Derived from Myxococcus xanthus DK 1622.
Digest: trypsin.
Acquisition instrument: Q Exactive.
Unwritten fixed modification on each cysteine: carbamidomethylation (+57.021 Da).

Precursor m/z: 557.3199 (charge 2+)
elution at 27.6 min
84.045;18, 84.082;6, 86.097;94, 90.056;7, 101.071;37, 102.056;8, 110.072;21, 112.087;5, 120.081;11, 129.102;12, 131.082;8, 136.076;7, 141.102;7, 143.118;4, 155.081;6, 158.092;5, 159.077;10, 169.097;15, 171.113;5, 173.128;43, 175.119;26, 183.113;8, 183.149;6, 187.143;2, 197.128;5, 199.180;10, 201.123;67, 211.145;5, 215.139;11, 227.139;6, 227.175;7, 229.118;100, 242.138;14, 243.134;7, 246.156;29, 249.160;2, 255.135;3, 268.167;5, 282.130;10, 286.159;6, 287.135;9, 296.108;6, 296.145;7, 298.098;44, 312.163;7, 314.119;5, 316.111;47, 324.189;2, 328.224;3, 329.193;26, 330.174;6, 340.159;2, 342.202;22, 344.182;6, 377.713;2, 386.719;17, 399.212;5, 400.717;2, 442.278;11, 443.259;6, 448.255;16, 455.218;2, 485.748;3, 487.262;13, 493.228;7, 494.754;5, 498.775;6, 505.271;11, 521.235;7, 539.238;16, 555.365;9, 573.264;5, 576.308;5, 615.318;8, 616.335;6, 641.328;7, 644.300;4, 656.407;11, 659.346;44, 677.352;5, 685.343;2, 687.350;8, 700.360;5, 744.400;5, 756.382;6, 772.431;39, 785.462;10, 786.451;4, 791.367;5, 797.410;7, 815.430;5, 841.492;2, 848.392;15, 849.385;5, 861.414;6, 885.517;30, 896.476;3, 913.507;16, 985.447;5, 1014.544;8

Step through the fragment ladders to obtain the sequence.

Charge 2+ and m/z 557.3199 put the neutral mass of the precursor at 1112.625 Da.

y series (read from the C-terminus; start 19.018, water plus a proton):
y1 175.119: +156.101 = R
y3 329.193: +154.074 = a gap, perhaps G + P
y4 442.278: +113.085 = L/I
y5 555.365: +113.087 = L/I
y6 656.407: +101.042 = T
y7 785.462: +129.055 = E
y8 913.507: +128.045 = Q
From the end of the y ladder to the whole peptide (MH+): 200.13 = a gap, perhaps L/I + S, or T + V

Reading, N- to C-terminus: (200.13 Da)QETLL(154.074 Da)R (unresolved stretches are given as masses). Leu and Ile weigh the same, so both are written L.

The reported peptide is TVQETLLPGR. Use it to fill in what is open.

- TV: calculated 200.116, observed 200.13
- PG: calculated 154.074, observed 154.074
Total: 1112.619 Da calculated, 1112.625 Da from the precursor.

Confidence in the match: highly likely
Marked peaks:
| m/z | ion |
|---|---|
| 86.097 | immonium L/I |
| 201.123 | b2 |
| 173.128 | a2 |
| 101.071 | immonium Q |
| 329.193 | y3 |
| 175.119 | y1 |
| 84.045 | immonium E-H2O |
| 913.507 | y8 |
| 448.255 | y8-H2O^2+ |
| 656.407 | y6 |
| 442.278 | y4 |
| 785.462 | y7 |
| 555.365 | y5 |
| 102.056 | immonium E |
| 183.113 | b2-H2O |
| 312.163 | y3-NH3 |
| 344.182 | internal ETL |
| 112.087 | immonium R-NH3 |
| 158.092 | y1-NH3 |
| 268.167 | internal LPG |
| 896.476 | y8-NH3 |
| 328.224 | internal TLL |